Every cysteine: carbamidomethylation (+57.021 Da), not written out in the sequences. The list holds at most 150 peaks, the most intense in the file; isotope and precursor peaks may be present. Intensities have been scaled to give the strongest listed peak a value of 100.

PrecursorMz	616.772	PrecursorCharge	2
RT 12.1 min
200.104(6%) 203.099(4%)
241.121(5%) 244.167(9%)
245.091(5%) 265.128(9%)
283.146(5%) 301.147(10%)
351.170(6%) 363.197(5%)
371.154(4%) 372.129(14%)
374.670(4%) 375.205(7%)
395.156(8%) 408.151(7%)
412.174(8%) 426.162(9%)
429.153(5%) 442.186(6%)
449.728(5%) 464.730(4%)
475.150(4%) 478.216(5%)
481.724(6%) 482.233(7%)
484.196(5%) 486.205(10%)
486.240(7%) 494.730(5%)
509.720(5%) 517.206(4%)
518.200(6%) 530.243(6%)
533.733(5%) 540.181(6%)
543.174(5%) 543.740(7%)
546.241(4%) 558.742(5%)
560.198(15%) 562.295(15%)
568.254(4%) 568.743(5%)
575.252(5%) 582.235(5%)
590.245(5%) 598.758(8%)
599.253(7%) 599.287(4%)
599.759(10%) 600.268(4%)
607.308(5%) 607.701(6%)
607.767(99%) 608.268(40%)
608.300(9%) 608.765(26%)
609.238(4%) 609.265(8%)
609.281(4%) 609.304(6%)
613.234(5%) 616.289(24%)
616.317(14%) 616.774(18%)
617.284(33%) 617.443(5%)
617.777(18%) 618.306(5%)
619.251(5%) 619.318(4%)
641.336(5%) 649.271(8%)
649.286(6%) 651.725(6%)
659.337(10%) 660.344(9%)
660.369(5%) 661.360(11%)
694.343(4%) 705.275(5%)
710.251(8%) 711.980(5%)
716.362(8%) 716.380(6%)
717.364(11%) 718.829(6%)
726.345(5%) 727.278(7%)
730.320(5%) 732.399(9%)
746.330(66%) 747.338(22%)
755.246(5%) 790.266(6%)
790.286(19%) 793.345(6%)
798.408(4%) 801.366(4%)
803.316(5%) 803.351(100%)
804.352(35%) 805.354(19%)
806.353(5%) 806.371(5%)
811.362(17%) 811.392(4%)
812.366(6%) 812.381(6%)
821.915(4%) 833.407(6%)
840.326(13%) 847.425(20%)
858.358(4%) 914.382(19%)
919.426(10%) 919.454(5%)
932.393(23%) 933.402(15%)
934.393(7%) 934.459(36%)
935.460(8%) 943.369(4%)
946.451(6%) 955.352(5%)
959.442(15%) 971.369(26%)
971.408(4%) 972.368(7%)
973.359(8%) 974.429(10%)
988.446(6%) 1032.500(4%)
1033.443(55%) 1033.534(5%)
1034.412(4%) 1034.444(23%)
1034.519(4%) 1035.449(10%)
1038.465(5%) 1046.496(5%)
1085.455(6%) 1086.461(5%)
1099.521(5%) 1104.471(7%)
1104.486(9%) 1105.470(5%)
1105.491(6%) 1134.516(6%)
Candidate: QATEGPCNMPK (very strong)
Molecular formula: C49H81N15O18S2
Theoretical neutral mass: 1231.5325 Da
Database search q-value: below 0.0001
Protein match: Enoyl-CoA delta isomerase 2 (ECI2, O75521)
Residues: 71-81
Observed mass: 1231.529 Da
Stretches of unproven order: C7-N8, P10-K11
Annotation: y7 803.351 | precursor-H2O²⁺ 607.767 | y6 746.330 | y9 1033.443 | precursor-H2O²⁺ iso1 608.268 | y7 iso1 804.352 | precursor-H2O²⁺ iso2 608.765 | b9-H2O 971.369 | y9 iso1 1034.444 | y8 932.393 | y6 iso1 747.338 | y7 iso2 805.354 | y8-H2O 914.382 | precursor²⁺ 616.774 | y8 iso1 933.402 | b8-H2O 840.326 | y9 iso2 1035.449 | b3 301.147 | y2 244.167 | y10 1104.486 | b4-H2O 412.174 | precursor-H2O²⁺ iso3 609.265 | y10-H2O²⁺ 543.740 | b9-H2O iso1 972.368 | y3 375.205 | b7-NH3 727.278 | y5 649.286 | y10 iso1 1105.491 | b2 200.104 | internal-GPCN 429.153 | y7 iso3 806.353

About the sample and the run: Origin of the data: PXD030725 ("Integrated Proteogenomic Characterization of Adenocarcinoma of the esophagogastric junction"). Source organism: Homo sapiens. Recorded for this sample: material: esophagogastric junction tissue. enzyme=trypsin. Run on autoflex.